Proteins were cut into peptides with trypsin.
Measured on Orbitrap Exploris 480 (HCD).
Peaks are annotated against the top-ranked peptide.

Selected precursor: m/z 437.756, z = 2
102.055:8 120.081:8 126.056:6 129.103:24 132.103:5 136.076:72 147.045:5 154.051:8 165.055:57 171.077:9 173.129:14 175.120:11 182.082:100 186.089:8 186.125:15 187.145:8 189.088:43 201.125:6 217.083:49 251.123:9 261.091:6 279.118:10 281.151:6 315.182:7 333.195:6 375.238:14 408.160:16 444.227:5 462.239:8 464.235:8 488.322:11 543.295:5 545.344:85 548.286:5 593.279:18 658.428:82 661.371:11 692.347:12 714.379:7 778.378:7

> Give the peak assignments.
y1	175.12
y3	375.24
y4	488.32
y5	545.34
y6	658.43
b2	217.08
a2	189.09
imm(E)	102.06

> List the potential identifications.
SELGLSLR (prob. 99%)

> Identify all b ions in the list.
b2.

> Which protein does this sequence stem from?
DNA-directed RNA polymerase subunit alpha (rpoA, A0A1M6GAI9, Desulfofundulus thermosubterraneus), residues 304 to 311.

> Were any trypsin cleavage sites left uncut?
Missed cleavages: none.

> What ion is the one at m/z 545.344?
That's y5 at m/z 545.344, in other words the last 5 residues (GLSLR), charge 1+.